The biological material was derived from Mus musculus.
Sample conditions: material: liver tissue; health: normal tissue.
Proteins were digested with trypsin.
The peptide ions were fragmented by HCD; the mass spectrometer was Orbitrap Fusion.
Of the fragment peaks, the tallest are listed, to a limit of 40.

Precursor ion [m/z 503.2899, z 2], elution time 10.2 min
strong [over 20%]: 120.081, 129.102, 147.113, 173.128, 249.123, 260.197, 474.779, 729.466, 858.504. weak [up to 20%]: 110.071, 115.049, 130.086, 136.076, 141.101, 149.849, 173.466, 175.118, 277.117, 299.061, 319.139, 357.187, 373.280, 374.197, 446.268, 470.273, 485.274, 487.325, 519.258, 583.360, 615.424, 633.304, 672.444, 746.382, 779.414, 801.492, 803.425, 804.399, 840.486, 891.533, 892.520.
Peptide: FEK(+114.04)NILK - 99%
Modified residues: a diglycine remnant of ubiquitin on K3 | Bonds covered: 6 of 6 | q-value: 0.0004 | Taxon: Mus musculus | Stretches of unproven order: none
Ion assignments:
120.081 imm. F
129.102 y1-18
130.086 y1-17
147.113 y1
249.123 a2
260.197 y2
277.117 b2
357.187 int. K(+114.04)N
373.280 y3
470.273 int. K(+114.04)NI
487.325 y4
519.258 b3
583.360 int. K(+114.04)NIL
633.304 b4
729.466 y5
746.382 b5
840.486 y6-18
858.504 y6